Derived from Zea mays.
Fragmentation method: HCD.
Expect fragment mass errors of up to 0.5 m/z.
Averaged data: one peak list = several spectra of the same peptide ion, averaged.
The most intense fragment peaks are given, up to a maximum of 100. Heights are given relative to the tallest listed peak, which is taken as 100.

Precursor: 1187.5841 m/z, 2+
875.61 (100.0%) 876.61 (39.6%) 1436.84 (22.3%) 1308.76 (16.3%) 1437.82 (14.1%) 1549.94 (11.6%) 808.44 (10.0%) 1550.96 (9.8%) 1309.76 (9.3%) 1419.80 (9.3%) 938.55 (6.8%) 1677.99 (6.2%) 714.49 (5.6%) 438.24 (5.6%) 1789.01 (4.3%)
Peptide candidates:
#1 DPNQNQQIQNFGDPFLMVIR [0.90]
Molecular formula: C104H160N30O32S
Monoisotopic mass: 2373.1536 Da
Order taken from the database: D1-Q6, N10-D13, P14-R20
Fragment annotation:
| m/z | ion |
|---|---|
| 875.61 | y7 |
| 1308.76 | y11 |
| 1436.84 | y12 |
| 1549.94 | y13 |
| 1677.99 | y14 |
| 938.55 | b8 |
| 1419.80 | y12-NH3 |
| 1789.01 | y15-NH3 |
| 438.24 | b4-NH3 |
| 808.44 | b7-NH3 |
| 876.61 | y7+i |
| 1309.76 | y11+i |
| 1437.82 | y12+i |
| 1550.96 | y13+i |